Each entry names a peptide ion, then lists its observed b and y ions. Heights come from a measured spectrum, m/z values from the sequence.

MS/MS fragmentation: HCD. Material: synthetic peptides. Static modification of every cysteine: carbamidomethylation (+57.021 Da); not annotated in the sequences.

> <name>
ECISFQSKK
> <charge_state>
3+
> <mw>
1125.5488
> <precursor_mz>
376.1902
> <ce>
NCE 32
147.113(0.491) <y1>
181.624(0.025) <y3²⁺>
245.653(0.042) <y4²⁺>
275.208(0.318) <y2>
290.081(0.243) <b2>
319.187(0.316) <y5²⁺>
362.240(0.792) <y3>
362.703(0.468) <y6²⁺>
403.165(0.045) <b3>
419.245(0.081) <y7²⁺>
490.298(0.647) <y4>
499.260(0.019) <y8²⁺>
637.367(0.502) <y5>
724.399(1.000) <y6>

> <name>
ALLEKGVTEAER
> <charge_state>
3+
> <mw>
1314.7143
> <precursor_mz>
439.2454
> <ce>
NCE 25
175.119(0.024) <y1>
185.128(0.179) <b2>
188.103(0.003) <y3²⁺>
298.213(0.009) <b3>
303.148(0.025) <y5²⁺>
304.162(0.013) <y2>
356.224(0.002) <b7²⁺>
375.199(0.089) <y3>
406.747(0.001) <b8²⁺>
427.255(0.003) <b4>
445.241(0.272) <y8²⁺>
504.241(0.075) <y4>
509.762(0.167) <y9²⁺>
555.350(0.004) <b5>
566.304(1.000) <y10²⁺>
605.289(0.127) <y5>
612.372(0.013) <b6>
622.846(0.110) <y11²⁺>
704.357(0.026) <y6>
711.440(0.021) <b7>
761.379(0.180) <y7>
812.488(0.005) <b8>
889.474(0.057) <y8>
941.530(0.002) <b9>
1018.516(0.008) <y9>

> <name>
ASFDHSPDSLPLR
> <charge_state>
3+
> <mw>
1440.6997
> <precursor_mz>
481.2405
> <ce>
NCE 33
159.076(0.199) <b2>
175.119(0.286) <y1>
193.132(0.181) <y3²⁺>
249.674(0.008) <y4²⁺>
288.203(0.080) <y2>
306.145(0.013) <b3>
385.256(1.000) <y3>
399.229(0.025) <y7²⁺>
421.172(0.007) <b4>
429.175(0.015) <b8²⁺>
442.745(0.107) <y8²⁺>
472.691(0.019) <b9²⁺>
498.340(0.064) <y4>
511.275(0.115) <y9²⁺>
558.231(0.036) <b5>
568.788(0.065) <y10²⁺>
585.372(0.256) <y5>
642.323(0.120) <y11²⁺>
645.263(0.102) <b6>
685.839(0.140) <y12²⁺>
700.399(0.064) <y6>
797.452(0.438) <y7>
857.342(0.034) <b8>
884.484(0.340) <y8>
944.374(0.072) <b9>
1021.543(0.012) <y9>
1136.569(0.011) <y10>

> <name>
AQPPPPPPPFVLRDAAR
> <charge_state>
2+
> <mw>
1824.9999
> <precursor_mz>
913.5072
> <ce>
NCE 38
175.119(0.215) <y1>
200.103(0.577) <b2>
297.156(0.099) <b3>
317.193(0.271) <y3>
394.208(0.130) <b4>
432.220(0.045) <y4>
491.261(0.042) <b5>
571.327(0.245) <y10²⁺>
619.854(0.700) <y11²⁺>
668.380(1.000) <y12²⁺>
716.907(1.000) <y13²⁺>
765.433(0.480) <y14²⁺>
813.959(0.255) <y15²⁺>
1044.595(0.043) <y9>
1141.648(0.148) <y10>
1238.693(0.268) <b12>
1238.700(0.268) <y11>
1335.753(0.223) <y12>
1432.806(0.173) <y13>
1529.859(0.037) <y14>

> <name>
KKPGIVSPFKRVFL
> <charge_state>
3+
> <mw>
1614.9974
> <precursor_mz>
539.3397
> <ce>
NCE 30
129.102(0.350) <b2²⁺>
132.102(0.032) <y1>
257.197(0.145) <b2>
262.681(0.001) <b5²⁺>
279.170(0.010) <y2>
312.216(0.005) <b6²⁺>
331.721(0.004) <y5²⁺>
354.250(0.003) <b3>
355.732(0.010) <b7²⁺>
378.239(0.001) <y3>
404.258(0.004) <b8²⁺>
405.255(0.003) <y6²⁺>
453.782(0.083) <y7²⁺>
477.792(0.002) <b9²⁺>
497.298(0.057) <y8²⁺>
524.355(0.012) <b5>
534.340(0.039) <y4>
541.840(0.010) <b10²⁺>
546.832(0.023) <y9²⁺>
603.374(0.015) <y10²⁺>
619.890(0.001) <b11²⁺>
623.424(0.011) <b6>
631.885(0.045) <y11²⁺>
662.435(0.018) <y5>
669.424(0.002) <b12²⁺>
680.411(1.000) <y12²⁺>
710.456(0.013) <b7>
742.959(0.003) <b13²⁺>
744.458(0.100) <y13²⁺>
809.503(0.014) <y6>
906.556(0.081) <y7>
993.588(0.064) <y8>
1092.656(0.023) <y9>
1205.740(0.002) <y10>
1262.762(0.002) <y11>

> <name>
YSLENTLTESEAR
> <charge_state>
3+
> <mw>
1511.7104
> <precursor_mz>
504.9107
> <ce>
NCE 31
175.119(0.186) <y1>
246.156(0.301) <y2>
251.103(0.231) <b2>
364.187(0.025) <b3>
375.199(0.100) <y3>
462.231(0.546) <y4>
493.229(0.070) <b4>
591.273(0.504) <y5>
607.272(0.023) <b5>
692.321(1.000) <y6>
805.405(0.035) <y7>

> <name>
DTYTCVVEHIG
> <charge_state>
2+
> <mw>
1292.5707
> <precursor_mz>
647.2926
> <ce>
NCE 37
189.123(0.113) <y2>
217.082(0.505) <b2>
326.182(1.000) <y3>
380.145(0.081) <b3>
455.225(0.467) <y4>
481.193(0.173) <b4>
554.293(0.417) <y5>
653.362(0.190) <y6>
813.392(0.449) <y7>
914.440(0.360) <y8>
1077.503(0.077) <y9>

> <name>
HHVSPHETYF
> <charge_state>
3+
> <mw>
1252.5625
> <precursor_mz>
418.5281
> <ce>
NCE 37
138.066(0.065) <b2²⁺>
166.086(1.000) <y1>
231.116(0.040) <b4²⁺>
275.125(0.520) <b2>
279.643(0.240) <b5²⁺>
348.172(0.643) <b6²⁺>
374.194(0.095) <b3>
412.694(0.292) <b7²⁺>
461.226(0.198) <b4>
463.217(0.059) <b8²⁺>
558.278(0.212) <b5>
695.337(0.080) <b6>